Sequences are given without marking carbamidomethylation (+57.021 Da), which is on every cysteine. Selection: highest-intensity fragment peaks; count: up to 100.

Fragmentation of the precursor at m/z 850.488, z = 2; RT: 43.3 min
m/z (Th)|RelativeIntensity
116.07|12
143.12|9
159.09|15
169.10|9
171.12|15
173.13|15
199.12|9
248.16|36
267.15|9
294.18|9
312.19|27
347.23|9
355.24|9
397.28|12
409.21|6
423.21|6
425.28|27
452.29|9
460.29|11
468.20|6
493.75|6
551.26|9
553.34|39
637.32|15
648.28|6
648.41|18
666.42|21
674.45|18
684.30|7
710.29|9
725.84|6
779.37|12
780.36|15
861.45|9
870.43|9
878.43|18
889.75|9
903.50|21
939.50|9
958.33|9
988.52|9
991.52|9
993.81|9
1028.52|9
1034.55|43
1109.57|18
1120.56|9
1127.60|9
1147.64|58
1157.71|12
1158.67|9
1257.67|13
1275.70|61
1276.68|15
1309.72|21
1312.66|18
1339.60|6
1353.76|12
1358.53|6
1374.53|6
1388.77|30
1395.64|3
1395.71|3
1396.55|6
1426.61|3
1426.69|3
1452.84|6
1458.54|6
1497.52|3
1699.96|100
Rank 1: TPLLQLMNDTLIVTK (99%)
Modifications: none | Elemental formula: C76H134N18O23S | Monoisotopic mass: 1698.9590 Da | Explained intensity: 49% | Bonds covered: 9 of 14 | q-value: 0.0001 | Species: Actinidia chinensis | Precursor neutral mass: 1698.961 Da | Order not shown by the fragments: T1-L3, N8-D9, T14-K15
Annotated peaks: a_2 171.12, y_2 248.16, b_3-H2O 294.18, b_3 312.19, y_3 347.23, a_4 397.28, b_4 425.28, int(PLLQ) 452.29, b_5 553.34, b_6-H2O 648.41, b_6 666.42, y_6 674.45, y_8 903.50, y_9 1034.55, b_10-H2O 1109.57, b_10 1127.60, y_10 1147.64, y_11-H2O 1257.67, y_11 1275.70, b_12 1353.76, y_12 1388.77, b_13 1452.84

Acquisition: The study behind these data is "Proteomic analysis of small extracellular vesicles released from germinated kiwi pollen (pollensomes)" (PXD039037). Taxonomy: Actinidia chinensis. Sample details: material: extracellular vesicles from pollen; treatment: germinated pollen; medium: germination medium (10% sucrose, boric acid, calcium nitrate). The peptides result from digestion with trypsin. The mass spectrometer was TripleTOF 6600.